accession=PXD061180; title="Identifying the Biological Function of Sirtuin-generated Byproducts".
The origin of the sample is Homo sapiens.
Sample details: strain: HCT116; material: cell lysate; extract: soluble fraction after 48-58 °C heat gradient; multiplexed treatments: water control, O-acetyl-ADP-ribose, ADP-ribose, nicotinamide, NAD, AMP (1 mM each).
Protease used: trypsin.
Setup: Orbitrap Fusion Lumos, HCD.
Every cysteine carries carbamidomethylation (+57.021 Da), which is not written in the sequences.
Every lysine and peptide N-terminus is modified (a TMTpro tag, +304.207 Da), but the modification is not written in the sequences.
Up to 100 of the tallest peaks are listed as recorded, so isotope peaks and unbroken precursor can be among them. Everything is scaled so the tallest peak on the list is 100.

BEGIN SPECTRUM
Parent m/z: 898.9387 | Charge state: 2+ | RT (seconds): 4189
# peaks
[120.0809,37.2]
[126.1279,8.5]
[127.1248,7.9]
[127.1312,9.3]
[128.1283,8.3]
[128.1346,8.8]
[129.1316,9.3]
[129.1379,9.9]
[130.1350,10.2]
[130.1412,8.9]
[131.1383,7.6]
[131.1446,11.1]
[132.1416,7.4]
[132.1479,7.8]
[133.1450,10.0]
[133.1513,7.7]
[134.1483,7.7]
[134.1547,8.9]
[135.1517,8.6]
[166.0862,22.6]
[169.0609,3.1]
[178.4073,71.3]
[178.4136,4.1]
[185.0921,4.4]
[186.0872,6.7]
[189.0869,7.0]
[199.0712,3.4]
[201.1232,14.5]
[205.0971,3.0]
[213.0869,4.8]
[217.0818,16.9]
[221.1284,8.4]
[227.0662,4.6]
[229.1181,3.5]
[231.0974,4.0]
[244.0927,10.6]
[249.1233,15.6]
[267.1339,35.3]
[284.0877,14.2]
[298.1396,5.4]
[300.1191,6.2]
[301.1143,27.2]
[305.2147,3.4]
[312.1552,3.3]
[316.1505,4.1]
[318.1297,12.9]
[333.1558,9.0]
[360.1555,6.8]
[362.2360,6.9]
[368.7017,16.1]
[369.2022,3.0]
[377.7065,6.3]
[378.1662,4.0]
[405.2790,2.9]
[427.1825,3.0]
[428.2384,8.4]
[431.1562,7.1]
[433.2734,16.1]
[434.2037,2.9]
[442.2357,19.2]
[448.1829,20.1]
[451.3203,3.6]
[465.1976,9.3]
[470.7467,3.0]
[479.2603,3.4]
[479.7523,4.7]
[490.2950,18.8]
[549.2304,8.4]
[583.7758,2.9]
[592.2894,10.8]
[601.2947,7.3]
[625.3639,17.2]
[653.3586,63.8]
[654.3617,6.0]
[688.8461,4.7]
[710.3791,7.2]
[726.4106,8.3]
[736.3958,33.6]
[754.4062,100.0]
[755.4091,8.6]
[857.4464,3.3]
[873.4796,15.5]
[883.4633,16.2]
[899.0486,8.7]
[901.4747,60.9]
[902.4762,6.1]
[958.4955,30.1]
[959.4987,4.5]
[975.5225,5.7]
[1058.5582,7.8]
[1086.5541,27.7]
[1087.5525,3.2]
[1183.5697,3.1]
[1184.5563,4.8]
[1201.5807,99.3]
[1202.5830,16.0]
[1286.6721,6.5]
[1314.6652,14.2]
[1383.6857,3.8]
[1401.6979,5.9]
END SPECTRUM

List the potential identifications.
GAGYTFGQDISETF
Reliability: confident

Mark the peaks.
120.0809 -> F immonium, 126.1279 -> reporter ion, 127.1248 -> reporter ion, 127.1312 -> reporter ion, 128.1283 -> reporter ion, 128.1346 -> reporter ion, 129.1316 -> reporter ion, 129.1379 -> reporter ion, 130.1350 -> reporter ion, 130.1412 -> reporter ion, 131.1383 -> reporter ion, 131.1446 -> reporter ion, 132.1416 -> reporter ion, 132.1479 -> reporter ion, 133.1450 -> reporter ion, 133.1513 -> reporter ion, 134.1483 -> reporter ion, 134.1547 -> reporter ion, 135.1517 -> reporter ion, 166.0862 -> y1, 186.0872 -> internal-GQ, 189.0869 -> internal-SE-CO, 199.0712 -> internal-SE-H2O, 201.1232 -> internal-IS, 205.0971 -> internal-FG, 213.0869 -> internal-ET-H2O, 217.0818 -> internal-SE, 229.1181 -> internal-DI, 231.0974 -> internal-ET, 244.0927 -> internal-QD, 249.1233 -> y2-H2O, 267.1339 -> y2, 298.1396 -> internal-DIS-H2O, 300.1191 -> internal-SET-H2O, 301.1143 -> internal-GQD, 305.2147 -> cleaved tag, 316.1505 -> internal-DIS, 318.1297 -> internal-SET, 333.1558 -> internal-FGQ, 362.2360 -> b1, 378.1662 -> y3-H2O, 405.2790 -> a2, 433.2734 -> b2, 434.2037 -> internal-TFGQ, 448.1829 -> internal-FGQD, 465.1976 -> y4-H2O, 490.2950 -> b3, 625.3639 -> a4, 653.3586 -> b4, 654.3617 -> b4 13C, 726.4106 -> a5, 736.3958 -> b5-H2O, 754.4062 -> b5, 755.4091 -> b5 13C, 873.4796 -> a6, 883.4633 -> b6-H2O, 901.4747 -> b6, 902.4762 -> b6 13C, 958.4955 -> b7, 959.4987 -> b7 13C, 1058.5582 -> a8, 1086.5541 -> b8, 1087.5525 -> b8 13C, 1183.5697 -> b9-H2O, 1184.5563 -> b9-NH3, 1201.5807 -> b9, 1202.5830 -> b9 13C, 1286.6721 -> a10, 1314.6652 -> b10, 1383.6857 -> b11-H2O, 1401.6979 -> b11